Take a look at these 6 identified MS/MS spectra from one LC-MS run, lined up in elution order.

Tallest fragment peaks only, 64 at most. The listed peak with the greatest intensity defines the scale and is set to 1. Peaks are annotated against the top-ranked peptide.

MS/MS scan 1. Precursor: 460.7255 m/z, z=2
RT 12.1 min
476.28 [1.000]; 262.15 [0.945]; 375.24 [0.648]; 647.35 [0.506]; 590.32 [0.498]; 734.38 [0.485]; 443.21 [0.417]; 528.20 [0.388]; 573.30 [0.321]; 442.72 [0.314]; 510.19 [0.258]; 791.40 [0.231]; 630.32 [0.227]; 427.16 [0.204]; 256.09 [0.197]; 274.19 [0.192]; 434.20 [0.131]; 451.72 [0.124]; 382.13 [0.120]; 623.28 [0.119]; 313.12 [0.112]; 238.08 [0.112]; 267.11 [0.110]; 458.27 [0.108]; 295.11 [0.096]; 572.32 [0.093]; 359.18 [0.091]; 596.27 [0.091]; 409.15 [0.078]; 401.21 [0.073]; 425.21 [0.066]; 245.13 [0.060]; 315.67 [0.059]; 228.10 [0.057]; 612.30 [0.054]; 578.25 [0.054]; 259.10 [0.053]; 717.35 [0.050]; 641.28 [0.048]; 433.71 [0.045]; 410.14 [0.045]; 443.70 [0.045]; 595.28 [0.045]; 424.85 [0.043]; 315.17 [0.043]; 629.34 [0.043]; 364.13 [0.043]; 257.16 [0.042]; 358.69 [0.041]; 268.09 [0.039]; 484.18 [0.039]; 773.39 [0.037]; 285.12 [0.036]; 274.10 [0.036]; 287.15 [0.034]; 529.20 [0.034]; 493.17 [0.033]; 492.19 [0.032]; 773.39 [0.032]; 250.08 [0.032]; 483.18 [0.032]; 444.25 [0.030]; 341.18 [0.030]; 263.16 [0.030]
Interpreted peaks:
y4	476.28
y2	262.15
y3	375.24
y6	647.35
y5	590.32
y7	734.38
b6-H2O	528.20
y5-NH3	573.30
y8	791.40
y6-NH3	630.32
b5-H2O	427.16
b3-H2O	256.09
p-H2O²⁺	451.72
b4-H2O	313.12
y4-H2O	458.27
y5-H2O	572.32
y7-NH3²⁺	359.18
y2-NH3	245.13
y6-NH3²⁺	315.67
int(SGN)	259.10
y7-NH3	717.35
y6-H2O²⁺	315.17
y6-H2O	629.34
y7-H2O²⁺	358.69
y8-H2O	773.39
b3	274.10
y5-NH3²⁺	287.15
Interpretation: EGSGNTLSR
How sure: 99%
Mods: none
Calculated monoisotopic mass: 919.4359 Da
Backbone bonds with an ion: 7 of 8
Neutral mass: 919.436 Da
Stretches of unproven order: S8-R9

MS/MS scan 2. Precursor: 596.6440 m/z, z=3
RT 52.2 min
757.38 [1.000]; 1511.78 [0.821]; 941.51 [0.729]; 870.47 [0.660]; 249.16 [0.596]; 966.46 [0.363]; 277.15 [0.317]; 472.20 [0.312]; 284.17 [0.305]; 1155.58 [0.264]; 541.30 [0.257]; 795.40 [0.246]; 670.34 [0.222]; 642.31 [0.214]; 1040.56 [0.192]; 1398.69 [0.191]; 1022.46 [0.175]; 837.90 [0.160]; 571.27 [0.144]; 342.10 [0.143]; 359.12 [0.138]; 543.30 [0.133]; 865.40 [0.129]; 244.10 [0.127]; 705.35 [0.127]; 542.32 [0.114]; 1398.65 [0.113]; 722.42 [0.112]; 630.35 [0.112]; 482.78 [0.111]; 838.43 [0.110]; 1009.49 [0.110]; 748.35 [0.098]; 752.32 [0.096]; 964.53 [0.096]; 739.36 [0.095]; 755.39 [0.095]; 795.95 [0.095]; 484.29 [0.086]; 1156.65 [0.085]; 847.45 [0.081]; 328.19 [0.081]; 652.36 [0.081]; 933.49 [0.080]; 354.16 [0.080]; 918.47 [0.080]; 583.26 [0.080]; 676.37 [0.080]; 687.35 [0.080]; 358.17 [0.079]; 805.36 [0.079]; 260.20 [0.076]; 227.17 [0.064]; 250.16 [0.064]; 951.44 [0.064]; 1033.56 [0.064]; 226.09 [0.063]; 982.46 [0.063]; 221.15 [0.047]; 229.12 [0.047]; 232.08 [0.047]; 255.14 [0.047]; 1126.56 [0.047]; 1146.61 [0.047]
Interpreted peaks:
y7	757.38
y14	1511.78
y9	941.51
y8	870.47
a2	249.16
b2	277.15
int(LDQD)	472.20
y2	284.17
y11	1155.58
y5	541.30
y6	670.34
y10	1040.56
y13	1398.69
y15²⁺	837.90
int(DQD)	359.12
b6	748.35
y4	484.29
b8	918.47
int(LD)	229.12
Interpretation: LYLDQDVALSEGTVHK
How sure: 99%
Mods: none
Calculated monoisotopic mass: 1786.9101 Da
Backbone bonds with an ion: 12 of 15
Neutral mass: 1786.910 Da
Stretches of unproven order: D4-Q5, T13-V14, H15-K16

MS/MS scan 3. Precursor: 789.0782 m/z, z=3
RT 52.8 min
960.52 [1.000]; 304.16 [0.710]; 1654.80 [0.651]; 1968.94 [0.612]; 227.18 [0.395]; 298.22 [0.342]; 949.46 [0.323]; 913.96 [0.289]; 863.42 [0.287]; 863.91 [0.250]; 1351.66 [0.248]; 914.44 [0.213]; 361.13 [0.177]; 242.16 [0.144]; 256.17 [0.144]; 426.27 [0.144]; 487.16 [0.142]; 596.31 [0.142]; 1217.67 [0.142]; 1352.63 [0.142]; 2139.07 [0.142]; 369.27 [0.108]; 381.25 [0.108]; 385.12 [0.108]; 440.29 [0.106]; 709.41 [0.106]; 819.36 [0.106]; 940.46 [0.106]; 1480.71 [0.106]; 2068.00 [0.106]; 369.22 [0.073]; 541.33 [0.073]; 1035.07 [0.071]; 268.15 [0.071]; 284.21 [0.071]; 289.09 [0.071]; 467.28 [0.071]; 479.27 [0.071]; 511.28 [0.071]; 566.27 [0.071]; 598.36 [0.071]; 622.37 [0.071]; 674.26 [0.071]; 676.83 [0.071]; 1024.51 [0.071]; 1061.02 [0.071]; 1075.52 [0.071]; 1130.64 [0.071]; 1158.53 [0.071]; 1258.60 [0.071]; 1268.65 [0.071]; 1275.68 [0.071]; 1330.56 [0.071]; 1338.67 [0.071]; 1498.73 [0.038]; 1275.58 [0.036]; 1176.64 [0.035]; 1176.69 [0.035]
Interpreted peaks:
y2	304.16
y14	1654.80
y18	1968.94
b2	227.18
b3	298.22
y17²⁺	949.46
y15²⁺	863.42
y20	2139.07
y17-H2O²⁺	940.46
y19	2068.00
y4	566.27
y20-H2O²⁺	1061.02
y10-NH3	1258.60
Interpretation: LLAVAATAPPNAPNRDQVFDER
How sure: 90%
Mods: none
Calculated monoisotopic mass: 2364.2186 Da
Backbone bonds with an ion: 8 of 21
Neutral mass: 2364.213 Da
Stretches of unproven order: A6-T7, P9-V18, F19-D20, E21-R22

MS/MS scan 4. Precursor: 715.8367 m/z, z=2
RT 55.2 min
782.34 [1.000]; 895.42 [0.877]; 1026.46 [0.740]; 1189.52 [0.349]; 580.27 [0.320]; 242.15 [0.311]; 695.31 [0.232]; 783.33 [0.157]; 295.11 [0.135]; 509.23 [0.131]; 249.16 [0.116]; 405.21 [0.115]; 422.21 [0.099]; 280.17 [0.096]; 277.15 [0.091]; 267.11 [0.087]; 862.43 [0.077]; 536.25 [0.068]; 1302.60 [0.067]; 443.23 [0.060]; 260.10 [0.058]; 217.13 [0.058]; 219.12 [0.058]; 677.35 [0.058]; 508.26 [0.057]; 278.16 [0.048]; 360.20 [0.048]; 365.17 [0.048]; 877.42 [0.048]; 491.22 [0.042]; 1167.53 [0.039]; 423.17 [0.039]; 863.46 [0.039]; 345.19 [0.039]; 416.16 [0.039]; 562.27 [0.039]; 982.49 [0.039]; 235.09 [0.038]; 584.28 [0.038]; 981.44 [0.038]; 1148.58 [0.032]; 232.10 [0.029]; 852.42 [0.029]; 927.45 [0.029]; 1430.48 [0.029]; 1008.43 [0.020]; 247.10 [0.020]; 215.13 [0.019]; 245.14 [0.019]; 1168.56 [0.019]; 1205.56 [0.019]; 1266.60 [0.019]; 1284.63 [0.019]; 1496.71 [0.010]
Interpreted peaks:
y8	782.34
y9	895.42
y10	1026.46
y11	1189.52
y6	580.27
b3	242.15
y7	695.31
int(YM)	295.11
y5	509.23
b4	405.21
y4	422.21
int(YM-CO)	267.11
b5	536.25
y12	1302.60
y9-H2O	877.42
y5-H2O	491.22
y6-H2O	562.27
y10-H2O	1008.43
Interpretation: GALYMISDASGSMK
How sure: 99%
Mods: none
Calculated monoisotopic mass: 1429.6581 Da
Backbone bonds with an ion: 9 of 13
Neutral mass: 1429.659 Da
Stretches of unproven order: G1-A2, G11-K14

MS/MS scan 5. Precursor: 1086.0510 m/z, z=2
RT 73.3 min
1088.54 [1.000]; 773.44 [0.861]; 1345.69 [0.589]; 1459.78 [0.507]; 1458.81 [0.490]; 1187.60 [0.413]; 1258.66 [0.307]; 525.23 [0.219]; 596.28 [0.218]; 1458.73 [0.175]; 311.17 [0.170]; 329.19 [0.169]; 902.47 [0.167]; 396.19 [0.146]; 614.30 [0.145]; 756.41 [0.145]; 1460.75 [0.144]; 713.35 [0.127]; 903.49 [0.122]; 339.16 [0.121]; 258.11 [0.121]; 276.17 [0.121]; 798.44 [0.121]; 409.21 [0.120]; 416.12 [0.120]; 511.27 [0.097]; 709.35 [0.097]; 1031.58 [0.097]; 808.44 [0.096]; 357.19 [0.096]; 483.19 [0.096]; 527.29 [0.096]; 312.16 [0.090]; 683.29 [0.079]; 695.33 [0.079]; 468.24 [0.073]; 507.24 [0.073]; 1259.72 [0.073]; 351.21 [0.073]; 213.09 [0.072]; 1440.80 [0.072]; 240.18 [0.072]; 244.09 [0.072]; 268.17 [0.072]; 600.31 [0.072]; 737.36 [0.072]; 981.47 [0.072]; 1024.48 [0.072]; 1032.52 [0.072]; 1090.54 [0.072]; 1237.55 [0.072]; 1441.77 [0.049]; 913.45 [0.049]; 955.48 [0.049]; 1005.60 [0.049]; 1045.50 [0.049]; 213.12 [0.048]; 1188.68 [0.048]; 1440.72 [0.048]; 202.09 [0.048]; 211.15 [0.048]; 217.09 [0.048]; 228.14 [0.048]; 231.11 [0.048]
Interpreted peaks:
y10	1088.54
y7	773.44
y13	1345.69
y11	1187.60
y12	1258.66
b6-H2O	525.23
y8	902.47
b5-H2O	396.19
y7-NH3	756.41
b8	713.35
y2	276.17
b8-H2O	695.33
int(PGI)	268.17
b10	913.45
int(MV)	231.11
Interpretation: EGGLGEAVLSAVGEEPGIMVTR
How sure: 90%
Mods: none
Calculated monoisotopic mass: 2170.0940 Da
Backbone bonds with an ion: 8 of 21
Neutral mass: 2170.087 Da
Stretches of unproven order: E1-V8, G13-E14, P16-V20, T21-R22

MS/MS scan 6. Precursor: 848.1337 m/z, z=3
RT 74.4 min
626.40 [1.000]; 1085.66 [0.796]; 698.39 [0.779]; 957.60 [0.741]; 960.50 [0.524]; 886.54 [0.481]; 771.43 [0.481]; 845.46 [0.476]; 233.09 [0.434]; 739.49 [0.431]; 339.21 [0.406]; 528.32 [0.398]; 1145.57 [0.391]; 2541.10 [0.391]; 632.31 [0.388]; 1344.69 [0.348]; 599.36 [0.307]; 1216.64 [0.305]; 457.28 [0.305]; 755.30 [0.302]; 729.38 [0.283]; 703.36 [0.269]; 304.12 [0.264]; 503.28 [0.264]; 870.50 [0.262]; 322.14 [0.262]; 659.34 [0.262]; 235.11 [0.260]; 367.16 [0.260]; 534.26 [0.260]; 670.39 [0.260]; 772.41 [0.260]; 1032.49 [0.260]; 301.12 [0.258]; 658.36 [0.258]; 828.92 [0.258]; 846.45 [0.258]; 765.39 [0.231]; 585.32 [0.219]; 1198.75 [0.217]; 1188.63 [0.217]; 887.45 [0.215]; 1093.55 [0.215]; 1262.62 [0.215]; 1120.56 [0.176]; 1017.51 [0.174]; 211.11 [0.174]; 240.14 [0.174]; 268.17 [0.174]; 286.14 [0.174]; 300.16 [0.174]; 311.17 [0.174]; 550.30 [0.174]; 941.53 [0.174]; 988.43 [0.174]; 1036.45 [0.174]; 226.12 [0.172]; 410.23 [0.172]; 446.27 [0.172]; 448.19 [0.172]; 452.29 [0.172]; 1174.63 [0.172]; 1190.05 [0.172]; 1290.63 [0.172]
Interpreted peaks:
y5	626.40
y9	1085.66
b7	698.39
y8	957.60
b9	960.50
y7	886.54
b8	845.46
y6	739.49
int(LPQ)	339.21
b11	1145.57
b14²⁺	729.38
b16²⁺	828.92
b6	585.32
y10	1198.75
b10	1017.51
Interpretation: RATAQGLFDGQAQLQAFLPQIIR
How sure: 99%
Mods: none
Calculated monoisotopic mass: 2541.3816 Da
Backbone bonds with an ion: 12 of 22
Neutral mass: 2541.379 Da
Stretches of unproven order: R1-G6, A12-Q13, P19-R23

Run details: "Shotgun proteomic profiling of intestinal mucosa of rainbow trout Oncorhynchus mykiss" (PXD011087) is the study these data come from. The biological material was derived from Oncorhynchus mykiss. Proteins were cut into peptides with trypsin. The measurements were made on TripleTOF 5600.